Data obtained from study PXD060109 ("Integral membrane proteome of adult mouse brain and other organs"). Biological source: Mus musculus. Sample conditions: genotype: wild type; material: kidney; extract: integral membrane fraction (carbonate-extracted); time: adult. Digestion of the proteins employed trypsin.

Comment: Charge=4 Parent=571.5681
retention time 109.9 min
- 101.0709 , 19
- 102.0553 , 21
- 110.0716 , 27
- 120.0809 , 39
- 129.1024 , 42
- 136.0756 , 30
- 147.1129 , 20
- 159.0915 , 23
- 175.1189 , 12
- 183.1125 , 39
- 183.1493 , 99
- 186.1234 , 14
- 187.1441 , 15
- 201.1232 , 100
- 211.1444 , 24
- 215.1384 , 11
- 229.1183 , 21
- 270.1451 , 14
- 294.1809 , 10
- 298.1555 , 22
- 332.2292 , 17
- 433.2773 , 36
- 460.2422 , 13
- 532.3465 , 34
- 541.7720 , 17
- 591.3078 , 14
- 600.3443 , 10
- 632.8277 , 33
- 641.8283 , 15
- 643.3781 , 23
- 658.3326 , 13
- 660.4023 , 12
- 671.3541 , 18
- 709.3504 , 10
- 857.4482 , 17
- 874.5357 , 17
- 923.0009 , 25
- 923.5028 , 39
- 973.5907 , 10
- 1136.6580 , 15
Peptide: EVPIGSWQLHYVTLQVTK[+57.0215]K, 90%
Intensity explained: 68% | Protein match: Meprin A subunit beta (Mep1b, Q61847) | Residues: 380-398 | Species: Mus musculus | Measured neutral mass: 2282.243 Da
Fragment ions: {"a2+": 201.1232, "internal PI-CO": 183.1493, "y1-H2O+": 129.1024, "y15++ 13C": 923.5028, "y3+": 433.2773, "y4+": 532.3465, "imm Y": 136.0756, "imm H": 110.0716, "y15++": 923.0009, "internal PI": 211.1444, "y5-NH3+": 643.3781, "imm W": 159.0915, "a1+": 102.0553, "b2+": 229.1183, "y1+": 147.1129, "imm Q": 101.0709, "y2+": 332.2292, "y7+": 874.5357, "internal TL-CO": 187.1441, "y9+": 1136.6580, "y5+": 660.4023, "internal TL": 215.1384}